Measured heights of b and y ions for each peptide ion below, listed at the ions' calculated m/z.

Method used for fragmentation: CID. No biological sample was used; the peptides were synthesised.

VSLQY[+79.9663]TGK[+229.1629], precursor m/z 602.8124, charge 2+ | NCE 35
300.19 | 3 b3
376.28 | 33 y1
428.25 | 12 b4
433.30 | 52 y2
453.22 | 66 y5++
509.76 | 100 y6++
534.34 | 81 y3
553.28 | 72 y7++
671.28 | 40 b5
772.33 | 11 b6
777.37 | 78 y4
829.35 | 9 b7
905.43 | 5 y5
1018.52 | 2 y6

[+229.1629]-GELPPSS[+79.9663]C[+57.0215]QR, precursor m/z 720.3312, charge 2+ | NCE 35
287.19 | 3 b1
303.18 | 9 y2
359.12 | 13 y5++
407.65 | 2 y6++
416.23 | 46 b2
456.18 | 4 y7++
463.21 | 27 y3
512.72 | 7 y8++
529.32 | 100 b3
577.24 | 9 y9++
626.37 | 49 b4
630.21 | 13 y4
810.46 | 7 b6
814.29 | 24 y6
911.34 | 59 y7
977.45 | 2 b7
1024.43 | 10 y8
1137.48 | 7 b8
1265.54 | 13 b9

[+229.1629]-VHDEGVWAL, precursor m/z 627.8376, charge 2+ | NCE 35
384.20 | 5 b5++
389.22 | 8 y3
433.73 | 24 b6++
466.30 | 1 b2
526.77 | 50 b7++
545.31 | 1 y5
562.29 | 100 b8++
581.32 | 7 b3
710.37 | 4 b4
767.39 | 3 b5
866.46 | 50 b6
1052.54 | 3 b7

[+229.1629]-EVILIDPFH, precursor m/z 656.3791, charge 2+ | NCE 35
303.15 | 4 y2
359.21 | 2 b1
400.20 | 49 y3
458.28 | 3 b2
515.22 | 8 y4
571.37 | 8 b3
628.31 | 3 y5
684.45 | 11 b4
741.39 | 2 y6
797.53 | 18 b5
854.48 | 2 y7
912.56 | 100 b6
953.55 | 1 y8
1009.61 | 2 b7
1156.68 | 22 b8

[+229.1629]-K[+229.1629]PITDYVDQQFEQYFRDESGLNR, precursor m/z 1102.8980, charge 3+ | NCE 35
402.25 | 4 y3
507.32 | 7 b5++
546.30 | 7 y5
547.27 | 2 y9++
587.43 | 37 b1
588.86 | 11 b6++
628.80 | 2 y10++
638.39 | 4 b7++
675.34 | 26 y6
684.48 | 9 b2
692.83 | 16 y11++
695.90 | 12 b8++
759.93 | 11 b9++
790.37 | 11 y7
797.56 | 9 b3
823.96 | 9 b10++
894.92 | 5 y14++
897.50 | 7 b11++
898.61 | 5 b4
946.47 | 2 y8
958.95 | 100 y15++
962.02 | 7 b12++
1013.64 | 49 b5
1016.46 | 7 y16++
1026.05 | 7 b13++
1093.54 | 7 y9
1147.53 | 44 y18++
1176.70 | 4 b6
1181.11 | 4 b15++
1205.04 | 2 y19++
1255.56 | 2 y20++
1256.60 | 4 y10
1259.16 | 2 b16++
1275.77 | 7 b7
1312.11 | 2 y21++
1316.68 | 40 b17++
1360.63 | 53 y22++
1381.20 | 7 b18++
1384.66 | 4 y11
1390.80 | 44 b8
1453.22 | 4 b20++
1518.86 | 5 b9
1566.79 | 16 b22++
1646.92 | 4 b10

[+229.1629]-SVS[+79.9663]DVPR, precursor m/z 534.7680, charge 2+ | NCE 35
175.12 | 2 y1
272.17 | 5 y2
371.24 | 2 y3
376.67 | 3 y6++
486.27 | 100 y4
698.30 | 1 b4
797.36 | 2 b5

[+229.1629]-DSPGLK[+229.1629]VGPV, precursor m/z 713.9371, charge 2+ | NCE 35
215.14 | 4 y2
272.16 | 2 y3
345.20 | 47 b1
371.23 | 2 y4
432.23 | 25 b2
498.33 | 9 y8++
528.83 | 100 b6++
529.28 | 35 b3
541.84 | 5 y9++
578.36 | 96 b7++
586.30 | 8 b4
606.87 | 78 b8++
655.40 | 80 b9++
699.39 | 24 b5
728.49 | 17 y5
841.57 | 4 y6
898.59 | 15 y7
995.65 | 46 y8
1056.65 | 6 b6
1082.68 | 52 y9
1155.71 | 3 b7
1212.74 | 7 b8

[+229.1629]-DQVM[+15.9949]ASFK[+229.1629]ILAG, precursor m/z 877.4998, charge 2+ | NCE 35
345.20 | 20 b1
473.26 | 20 b2
572.32 | 20 b3
691.38 | 40 b8++
747.92 | 50 b9++
790.40 | 10 b5
804.47 | 100 b10++
839.98 | 50 b11++
964.60 | 10 y7
1035.64 | 10 y8

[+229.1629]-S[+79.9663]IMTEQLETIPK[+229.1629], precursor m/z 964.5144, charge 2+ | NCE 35
376.28 | 11 y1
397.17 | 3 b1
473.33 | 100 y2
586.41 | 8 y3
641.29 | 6 b3
644.37 | 1 y9++
687.46 | 13 y4
742.34 | 1 b4
816.50 | 12 y5
871.38 | 37 b5
929.59 | 11 y6
999.44 | 6 b6
1057.65 | 10 y7
1112.53 | 8 b7
1186.69 | 6 y8
1241.57 | 10 b8
1287.74 | 7 y9
1342.62 | 2 b9
1418.78 | 6 y10
1455.70 | 7 b10
1531.86 | 5 y11

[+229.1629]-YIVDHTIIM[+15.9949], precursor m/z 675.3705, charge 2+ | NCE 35
279.14 | 17 y2
392.22 | 3 y3
393.23 | 3 b1
429.24 | 13 b5++
479.26 | 51 y8++
493.27 | 3 y4
506.32 | 3 b2
536.31 | 81 b7++
592.85 | 100 b8++
605.39 | 5 b3
630.33 | 7 y5
720.41 | 18 b4
745.35 | 2 y6
844.42 | 1 y7
857.47 | 13 b5
957.51 | 2 y8
958.52 | 14 b6
1071.60 | 31 b7
1184.69 | 4 b8

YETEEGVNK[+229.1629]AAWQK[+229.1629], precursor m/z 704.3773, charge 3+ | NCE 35
293.11 | 4 b2
345.71 | 4 y3++
376.28 | 100 y1
394.16 | 4 b3
504.33 | 56 y2
523.20 | 4 b4
595.38 | 15 y6++
640.32 | 69 b9++
652.25 | 60 b5
675.84 | 54 b10++
690.41 | 94 y3
711.36 | 6 b11++
730.44 | 48 y9++
761.45 | 65 y4
794.96 | 40 y10++
804.40 | 46 b12++
808.34 | 6 b7
832.49 | 33 y5
859.49 | 21 y11++
868.43 | 50 b13++
910.01 | 35 y12++
922.38 | 4 b8
974.53 | 4 y13++